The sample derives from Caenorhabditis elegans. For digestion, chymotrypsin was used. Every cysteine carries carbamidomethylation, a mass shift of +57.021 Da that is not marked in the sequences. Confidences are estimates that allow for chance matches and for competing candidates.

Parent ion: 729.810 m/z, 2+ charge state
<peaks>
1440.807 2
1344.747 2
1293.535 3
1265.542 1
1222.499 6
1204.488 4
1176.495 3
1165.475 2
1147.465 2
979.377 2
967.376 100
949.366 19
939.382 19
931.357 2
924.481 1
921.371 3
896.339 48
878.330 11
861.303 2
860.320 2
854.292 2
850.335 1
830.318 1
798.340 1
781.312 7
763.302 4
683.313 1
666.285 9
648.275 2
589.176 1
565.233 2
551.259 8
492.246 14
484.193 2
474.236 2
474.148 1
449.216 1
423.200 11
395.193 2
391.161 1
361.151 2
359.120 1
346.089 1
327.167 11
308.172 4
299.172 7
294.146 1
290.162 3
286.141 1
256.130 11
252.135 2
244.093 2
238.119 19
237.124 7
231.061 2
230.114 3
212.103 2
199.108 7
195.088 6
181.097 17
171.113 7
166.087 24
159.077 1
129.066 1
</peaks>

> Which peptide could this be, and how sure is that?
HGLDQDDDAPTGAF
Conf.: confident
Also possible: n/a

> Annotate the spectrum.
y1 166.087 | y2 237.124 | y3 294.146 | y4 395.193 | y5 492.246 | b2 195.088 | b3 308.172 | b4 423.200 | b5 551.259 | b6 666.285 | b7 781.312 | b7^2 391.161 | b8 896.339 | b9 967.376 | b9^2 484.193 | b11 1165.475 | b12 1222.499 | b13 1293.535 | y5-H2O 474.236 | b3-H2O 290.162 | b6-H2O 648.275 | b7-H2O 763.302 | b8-H2O 878.330 | b9-H2O 949.366 | b11-H2O 1147.465 | b12-H2O 1204.488 | a9 939.382 | a13 1265.542 | internal GA 129.066 | internal TG 159.077 | internal GL 171.113 | internal PT-H2O 181.097 | internal PT 199.108 | internal TGA-H2O 212.103 | internal TGA 230.114 | internal DD 231.061 | internal PTG-H2O 238.119 | internal DQ 244.093 | internal PTG 256.130 | internal GLD 286.141 | internal APTG 327.167 | internal DDD 346.089 | internal DQD 359.120 | internal DQDD 474.148

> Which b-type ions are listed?
b2, b3, b4, b5, b6, b7, b8, b9, b11, b12 and b13.

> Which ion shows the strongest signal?
m/z 967.376: b9, the first 9 residues (HGLDQDDDA), charge 1+.